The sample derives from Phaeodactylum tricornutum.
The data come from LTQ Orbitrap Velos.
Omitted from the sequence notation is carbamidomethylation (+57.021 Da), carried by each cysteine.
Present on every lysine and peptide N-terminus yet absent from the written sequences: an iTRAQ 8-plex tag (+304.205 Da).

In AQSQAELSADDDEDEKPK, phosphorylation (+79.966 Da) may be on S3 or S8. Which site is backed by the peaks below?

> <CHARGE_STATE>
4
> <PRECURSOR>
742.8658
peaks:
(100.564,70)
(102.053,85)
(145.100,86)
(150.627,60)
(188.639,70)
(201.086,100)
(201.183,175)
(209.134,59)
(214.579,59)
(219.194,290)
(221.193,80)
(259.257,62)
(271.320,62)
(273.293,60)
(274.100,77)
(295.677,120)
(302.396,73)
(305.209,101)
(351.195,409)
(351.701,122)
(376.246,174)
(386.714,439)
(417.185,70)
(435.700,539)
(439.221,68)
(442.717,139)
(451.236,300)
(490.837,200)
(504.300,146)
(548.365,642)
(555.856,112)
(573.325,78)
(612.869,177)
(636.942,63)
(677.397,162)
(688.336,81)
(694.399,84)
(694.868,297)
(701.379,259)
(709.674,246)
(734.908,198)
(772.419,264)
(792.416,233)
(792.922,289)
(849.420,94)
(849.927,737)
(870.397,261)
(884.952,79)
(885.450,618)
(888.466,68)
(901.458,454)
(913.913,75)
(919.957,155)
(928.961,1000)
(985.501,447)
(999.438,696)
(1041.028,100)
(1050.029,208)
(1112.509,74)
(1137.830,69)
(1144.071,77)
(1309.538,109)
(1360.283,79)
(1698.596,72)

There is a fit between y11++ at 928.961, y12++ at 985.501 and b6 at 999.438 and S3, and none between y11++ at 928.961, y12++ at 985.501 and b6 at 999.438 and S8. The modification is assigned to S3: AQS[Phospho]QAELSADDDEDEKPK.

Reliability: 0.99
What each peak is: immonium E = 102.053; internal AE = 201.086; internal SAD = 274.100; cleaved tag = 305.209; b1 = 376.246; y3++ = 490.837; b2 = 504.300; y2 = 548.365; b3-H3PO4 = 573.325; y5++ = 612.869; y6++ = 677.397; b4-H3PO4 = 701.379; y7++ = 734.908; b5-H3PO4 = 772.419; y8++ = 792.416; y8++ isotope = 792.922; y9++ = 849.927; b5 = 870.397; y10++ = 885.450; b6-H3PO4 = 901.458; y11-H2O++ = 919.957; y11++ = 928.961; y12++ = 985.501; b6 = 999.438; y13-H2O++ = 1041.028; y13++ = 1050.029; b7 = 1112.509